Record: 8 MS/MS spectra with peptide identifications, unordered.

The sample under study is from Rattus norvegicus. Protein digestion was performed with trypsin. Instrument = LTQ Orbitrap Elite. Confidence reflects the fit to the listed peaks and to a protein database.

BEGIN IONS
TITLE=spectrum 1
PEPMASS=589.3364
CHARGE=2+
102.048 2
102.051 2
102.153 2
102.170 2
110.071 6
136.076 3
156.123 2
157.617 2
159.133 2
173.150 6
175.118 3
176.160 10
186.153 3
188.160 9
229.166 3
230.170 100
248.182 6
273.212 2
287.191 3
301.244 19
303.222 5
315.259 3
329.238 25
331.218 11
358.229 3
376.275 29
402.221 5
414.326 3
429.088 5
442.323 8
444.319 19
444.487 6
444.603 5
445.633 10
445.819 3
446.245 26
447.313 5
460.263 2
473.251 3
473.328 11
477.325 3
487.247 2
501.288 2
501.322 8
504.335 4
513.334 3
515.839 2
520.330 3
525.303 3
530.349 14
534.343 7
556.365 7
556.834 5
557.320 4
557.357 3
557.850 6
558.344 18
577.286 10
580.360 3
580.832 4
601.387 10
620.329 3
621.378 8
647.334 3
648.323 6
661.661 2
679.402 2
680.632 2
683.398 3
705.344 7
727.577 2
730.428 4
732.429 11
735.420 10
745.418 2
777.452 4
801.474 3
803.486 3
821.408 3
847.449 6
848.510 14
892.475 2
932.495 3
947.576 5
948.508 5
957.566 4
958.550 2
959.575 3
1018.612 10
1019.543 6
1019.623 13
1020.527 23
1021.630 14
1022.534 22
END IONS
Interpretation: (+229.16)-TDMAGPK(+229.16) - secure
Chemical formula: C45[13C]8H90N10[15N]2O15S | Calculated monoisotopic mass: 1176.6578 Da
Explained peaks: 376.275 y1 +K(+229.16) | 473.328 y2 +P | 530.349 y3 +G | 601.387 y4 +A | 732.429 y5 +M | 847.449 y6 +D | 331.218 b1 +(+229.16)-T | 446.245 b2 +D | 577.286 b3 +M | 648.323 b4 +A | 705.344 b5 +G | 303.222 a1 | 620.329 a4 | 230.170 cleaved tag

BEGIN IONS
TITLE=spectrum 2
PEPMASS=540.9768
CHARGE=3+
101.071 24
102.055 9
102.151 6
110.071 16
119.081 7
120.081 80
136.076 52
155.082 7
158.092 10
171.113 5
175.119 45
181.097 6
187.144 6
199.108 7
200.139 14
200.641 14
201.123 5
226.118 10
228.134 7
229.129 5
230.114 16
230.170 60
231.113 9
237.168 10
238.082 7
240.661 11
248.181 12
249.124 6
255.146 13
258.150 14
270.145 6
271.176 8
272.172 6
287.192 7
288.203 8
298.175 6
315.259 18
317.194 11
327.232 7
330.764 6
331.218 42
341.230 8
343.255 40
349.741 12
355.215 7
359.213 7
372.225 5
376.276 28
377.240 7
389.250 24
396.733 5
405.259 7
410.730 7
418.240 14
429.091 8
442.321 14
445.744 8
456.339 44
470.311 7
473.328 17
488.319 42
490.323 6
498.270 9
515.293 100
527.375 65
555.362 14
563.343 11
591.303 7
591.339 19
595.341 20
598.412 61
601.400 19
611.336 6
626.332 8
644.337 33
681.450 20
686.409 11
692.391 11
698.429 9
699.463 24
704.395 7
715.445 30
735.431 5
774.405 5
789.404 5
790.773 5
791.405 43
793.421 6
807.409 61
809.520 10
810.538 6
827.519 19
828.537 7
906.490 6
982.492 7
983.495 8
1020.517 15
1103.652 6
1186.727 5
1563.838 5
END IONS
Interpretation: (+229.16)-TPYTDVNIVTIR - secure
Chemical formula: C70[13C]4H122N17[15N]O22 | Calculated monoisotopic mass: 1619.9086 Da | Source protein: Isocitrate dehydrogenase [NAD] subunit alpha, mitochondrial (Idh3a, Q99NA5) | Residues: 135-146
Explained peaks: 175.119 y1 +R | 288.203 y2 +I | 389.250 y3 +T | 488.319 y4 +V | 601.400 y5 +I | 715.445 y6 +N | 331.218 b1 +(+229.16)-T | 591.339 b3 +PY | 807.409 b5 +TD | 1020.517 b7 +VN | 158.092 y1-NH3 | 271.176 y2-NH3 | 372.225 y3-NH3 | 470.311 y4-H2O | 789.404 b5-H2O | 563.343 a3 | 136.076 imm. Y | 230.170 cleaved tag

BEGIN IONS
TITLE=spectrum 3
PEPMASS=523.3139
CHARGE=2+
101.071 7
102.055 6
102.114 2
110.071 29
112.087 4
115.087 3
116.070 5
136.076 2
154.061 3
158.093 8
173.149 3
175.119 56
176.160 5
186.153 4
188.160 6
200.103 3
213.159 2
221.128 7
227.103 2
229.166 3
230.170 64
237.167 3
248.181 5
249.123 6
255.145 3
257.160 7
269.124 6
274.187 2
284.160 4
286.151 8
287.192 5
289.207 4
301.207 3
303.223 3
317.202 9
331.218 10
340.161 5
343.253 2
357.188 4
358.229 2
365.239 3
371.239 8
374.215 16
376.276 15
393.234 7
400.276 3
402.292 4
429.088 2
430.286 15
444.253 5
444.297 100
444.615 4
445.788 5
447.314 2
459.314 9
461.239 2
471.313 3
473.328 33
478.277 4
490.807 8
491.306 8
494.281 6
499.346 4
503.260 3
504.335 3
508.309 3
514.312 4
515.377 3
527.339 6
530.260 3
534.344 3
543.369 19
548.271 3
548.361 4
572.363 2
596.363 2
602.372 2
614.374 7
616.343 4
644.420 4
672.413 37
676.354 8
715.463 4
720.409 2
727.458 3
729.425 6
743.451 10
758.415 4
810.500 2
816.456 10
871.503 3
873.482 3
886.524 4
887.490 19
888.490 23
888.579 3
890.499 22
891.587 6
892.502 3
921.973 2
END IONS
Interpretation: (+229.16)-SLLEAQR - secure
Chemical formula: C42[13C]4H81N12[15N]O14 | Calculated monoisotopic mass: 1044.6130 Da | Source protein: TBC1 domain family member 23 (Tbc1d23, D4AAH9) | Residues: 378-384
Explained peaks: 175.119 y1 +R | 374.215 y3 +AQ | 503.260 y4 +E | 616.343 y5 +L | 729.425 y6 +L | 317.202 b1 +(+229.16)-S | 430.286 b2 +L | 543.369 b3 +L | 672.413 b4 +E | 743.451 b5 +A | 871.503 b6 +Q | 158.093 y1-NH3 | 286.151 y2-NH3 | 357.188 y3-NH3 | 289.207 a1 | 402.292 a2 | 515.377 a3 | 644.420 a4 | 514.312 precursor-H2O(2+) | 101.071 imm. Q | 102.055 imm. E | 112.087 imm. R-NH3 | 230.170 cleaved tag

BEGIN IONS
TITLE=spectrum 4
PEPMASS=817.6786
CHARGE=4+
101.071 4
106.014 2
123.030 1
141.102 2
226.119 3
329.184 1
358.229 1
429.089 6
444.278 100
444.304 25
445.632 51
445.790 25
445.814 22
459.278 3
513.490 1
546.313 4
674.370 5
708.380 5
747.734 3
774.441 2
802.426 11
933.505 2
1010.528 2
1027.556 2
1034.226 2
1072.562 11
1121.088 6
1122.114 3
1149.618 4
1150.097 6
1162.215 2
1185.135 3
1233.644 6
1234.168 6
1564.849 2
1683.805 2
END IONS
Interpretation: (+229.16)-QTSQQPAGPPAQQRPPPQGGPPQPGPGPQR - probable
Chemical formula: C138[13C]4H224N45[15N]O43 | Calculated monoisotopic mass: 3266.6860 Da | Source protein: Synapsin-1 (Syn1, P09951) | Residues: 445-474
Explained peaks: 708.380 y7 | 933.505 y9 +PQ | 1072.562 y21(2+) | 1121.088 y22(2+) +P | 747.734 y22(3+) | 1149.618 y23(2+) +G | 1185.135 y24(2+) +A | 1233.644 y25(2+) +P | 358.229 b1 +(+229.16)-Q | 459.278 b2 +T | 546.313 b3 +S | 674.370 b4 +Q | 802.426 b5 +Q | 1027.556 b8 +PAG | 1010.528 b8-NH3 | 226.119 internal-PAG | 101.071 imm. Q

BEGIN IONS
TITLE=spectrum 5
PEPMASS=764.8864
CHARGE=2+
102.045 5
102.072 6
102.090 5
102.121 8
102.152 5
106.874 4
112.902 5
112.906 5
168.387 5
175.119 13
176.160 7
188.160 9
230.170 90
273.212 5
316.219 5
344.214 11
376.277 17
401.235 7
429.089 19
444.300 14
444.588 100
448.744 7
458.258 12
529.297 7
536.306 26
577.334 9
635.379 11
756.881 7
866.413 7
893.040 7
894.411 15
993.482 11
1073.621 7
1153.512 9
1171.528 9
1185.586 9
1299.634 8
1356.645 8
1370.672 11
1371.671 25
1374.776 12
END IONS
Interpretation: (+229.16)-NGGFC(+57.02)EVC(+57.02)K(+229.16) - secure
Chemical formula: C59[13C]8H107N15[15N]2O19S2 | Calculated monoisotopic mass: 1527.7580 Da | Source protein: Prosaposin (Psap, P10960) | Residues: 435-443
Explained peaks: 376.277 y1 +K(+229.16) | 536.306 y2 +C(+57.02) | 635.379 y3 +V | 1185.586 y8 | 344.214 b1 +(+229.16)-N | 401.235 b2 +G | 458.258 b3 +G | 894.411 b6 +FC(+57.02)E | 993.482 b7 +V | 1153.512 b8 +C(+57.02) | 316.219 a1 | 866.413 a6 | 230.170 cleaved tag

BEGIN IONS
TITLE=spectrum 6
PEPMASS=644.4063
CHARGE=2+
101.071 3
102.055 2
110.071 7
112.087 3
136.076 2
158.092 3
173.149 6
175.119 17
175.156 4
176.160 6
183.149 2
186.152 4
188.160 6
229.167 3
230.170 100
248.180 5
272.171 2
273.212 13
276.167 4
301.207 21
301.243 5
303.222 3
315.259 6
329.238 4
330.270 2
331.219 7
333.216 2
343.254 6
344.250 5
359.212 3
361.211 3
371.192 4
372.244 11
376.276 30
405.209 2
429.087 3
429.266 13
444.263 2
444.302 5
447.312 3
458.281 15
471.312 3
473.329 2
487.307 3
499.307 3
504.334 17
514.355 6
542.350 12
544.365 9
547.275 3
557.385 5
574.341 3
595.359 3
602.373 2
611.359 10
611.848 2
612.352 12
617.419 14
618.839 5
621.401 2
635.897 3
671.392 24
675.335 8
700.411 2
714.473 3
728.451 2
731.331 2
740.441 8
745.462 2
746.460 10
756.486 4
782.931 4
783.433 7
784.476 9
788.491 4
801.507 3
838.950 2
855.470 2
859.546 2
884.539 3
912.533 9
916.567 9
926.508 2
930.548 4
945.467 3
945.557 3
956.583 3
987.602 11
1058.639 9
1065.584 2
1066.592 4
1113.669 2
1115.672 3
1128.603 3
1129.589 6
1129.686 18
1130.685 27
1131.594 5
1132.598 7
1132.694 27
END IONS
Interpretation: (+229.16)-AAGIEIQK(+229.16) - secure
Chemical formula: C52[13C]8H104N12[15N]2O16 | Calculated monoisotopic mass: 1286.7964 Da | Source protein: Cell division cycle 5-like protein (Cdc5l, O08837) | Residues: 193-200
Explained peaks: 376.276 y1 +K(+229.16) | 504.334 y2 +Q | 617.419 y3 +I | 746.460 y4 +E | 859.546 y5 +I | 916.567 y6 +G | 987.602 y7 +A | 301.207 b1 +(+229.16)-A | 372.244 b2 +A | 429.266 b3 +G | 542.350 b4 +I | 671.392 b5 +E | 784.476 b6 +I | 912.533 b7 +Q | 487.307 y2-NH3 | 728.451 y4-H2O | 273.212 a1 | 344.250 a2 | 514.355 a4 | 756.486 a6 | 884.539 a7 | 635.897 precursor-NH3(2+) | 371.192 internal-EIQ | 101.071 imm. Q | 102.055 imm. E | 230.170 cleaved tag

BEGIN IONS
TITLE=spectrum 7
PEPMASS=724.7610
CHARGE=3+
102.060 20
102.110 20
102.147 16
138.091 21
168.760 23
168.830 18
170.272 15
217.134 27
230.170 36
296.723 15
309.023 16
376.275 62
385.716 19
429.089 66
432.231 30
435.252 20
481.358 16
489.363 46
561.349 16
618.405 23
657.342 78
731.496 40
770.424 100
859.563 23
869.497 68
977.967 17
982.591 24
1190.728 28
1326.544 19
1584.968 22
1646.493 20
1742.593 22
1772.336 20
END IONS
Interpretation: (+229.16)-SDPGALVIPFSGALELK(+229.16) - secure
Chemical formula: C95[13C]8H168N20[15N]2O28 | Calculated monoisotopic mass: 2171.2608 Da | Source protein: Obg-like ATPase 1 (Ola1, A0JPJ7) | Residues: 254-270
Explained peaks: 376.275 y1 +K(+229.16) | 489.363 y2 +L | 618.405 y3 +E | 731.496 y4 +L | 432.231 b2 +(+229.16)-SD | 657.342 b5 +PGA | 770.424 b6 +L | 869.497 b7 +V | 982.591 b8 +I | 230.170 cleaved tag

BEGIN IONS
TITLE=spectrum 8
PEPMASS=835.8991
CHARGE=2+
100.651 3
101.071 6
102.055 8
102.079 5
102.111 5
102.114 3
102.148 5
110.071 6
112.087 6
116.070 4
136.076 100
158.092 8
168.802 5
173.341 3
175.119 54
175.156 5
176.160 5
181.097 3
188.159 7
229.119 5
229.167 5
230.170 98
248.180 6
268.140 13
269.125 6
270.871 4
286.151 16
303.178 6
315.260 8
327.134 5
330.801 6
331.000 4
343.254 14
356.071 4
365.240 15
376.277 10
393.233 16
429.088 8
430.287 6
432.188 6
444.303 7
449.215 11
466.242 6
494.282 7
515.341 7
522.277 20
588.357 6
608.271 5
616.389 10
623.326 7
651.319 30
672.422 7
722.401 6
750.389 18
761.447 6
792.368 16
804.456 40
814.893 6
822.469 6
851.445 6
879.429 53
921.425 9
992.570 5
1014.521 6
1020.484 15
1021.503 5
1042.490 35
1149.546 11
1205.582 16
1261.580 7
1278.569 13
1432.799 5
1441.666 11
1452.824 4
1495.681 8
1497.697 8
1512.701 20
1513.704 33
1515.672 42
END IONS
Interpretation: (+229.16)-YEEVEYYYQR - secure
Chemical formula: C75[13C]4H108N15[15N]O24 | Calculated monoisotopic mass: 1669.7827 Da
Explained peaks: 175.119 y1 +R | 303.178 y2 +Q | 466.242 y3 +Y | 792.368 y5 +YY | 1020.484 y7 +VE | 1278.569 y9 +EE | 393.233 b1 +(+229.16)-Y | 522.277 b2 +E | 651.319 b3 +E | 750.389 b4 +V | 879.429 b5 +E | 1042.490 b6 +Y | 158.092 y1-NH3 | 286.151 y2-NH3 | 449.215 y3-NH3 | 365.240 a1 | 494.282 a2 | 623.326 a3 | 229.119 internal-EV | 327.134 internal-YY | 101.071 imm. Q | 102.055 imm. E | 112.087 imm. R-NH3 | 136.076 imm. Y | 230.170 cleaved tag